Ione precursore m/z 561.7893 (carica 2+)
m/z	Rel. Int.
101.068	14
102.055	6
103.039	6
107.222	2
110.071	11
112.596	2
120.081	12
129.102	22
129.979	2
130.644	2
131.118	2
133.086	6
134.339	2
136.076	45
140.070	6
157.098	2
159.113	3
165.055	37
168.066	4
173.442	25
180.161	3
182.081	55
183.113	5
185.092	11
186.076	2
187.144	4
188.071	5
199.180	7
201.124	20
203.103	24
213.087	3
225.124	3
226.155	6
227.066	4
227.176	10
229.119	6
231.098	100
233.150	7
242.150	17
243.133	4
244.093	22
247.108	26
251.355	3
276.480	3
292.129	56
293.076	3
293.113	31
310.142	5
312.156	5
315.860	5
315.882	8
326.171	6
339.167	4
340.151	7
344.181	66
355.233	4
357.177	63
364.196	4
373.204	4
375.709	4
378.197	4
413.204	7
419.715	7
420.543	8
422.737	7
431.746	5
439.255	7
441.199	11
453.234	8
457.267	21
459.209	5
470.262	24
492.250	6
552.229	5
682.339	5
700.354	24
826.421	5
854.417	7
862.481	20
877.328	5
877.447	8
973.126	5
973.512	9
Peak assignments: 182.08 is y(1) +Y, 310.14 is y(2) +Q, 231.10 is b(2) +TE, 344.18 is b(3) +I, 457.27 is b(4) +L, 700.35 is b(6) +QD, 292.13 is y(2)-H2O, 293.11 is y(2)-NH3, 213.09 is b(2)-H2O, 326.17 is b(3)-H2O, 439.26 is b(4)-H2O, 682.34 is b(6)-H2O, 203.10 is a(2), 355.23 is int ILQ, 357.18 is int LQD, 470.26 is int ILQD, 102.06 is imm E, 136.08 is imm Y
Ranking:
1) TEILQDIQY (0.99)
Modifications: none; Error: +3.2 ppm; Intensity explained: 52%; Bond coverage: 6 of 8; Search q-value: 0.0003; Taxon: Homo sapiens; Neutral mass: 1121.564 Da; Order not shown by the fragments: T1-E2, Q5-D6

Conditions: The sample is from Homo sapiens. The peptides went into the measurement without being digested by a protease. The spectra were recorded on Orbitrap Fusion.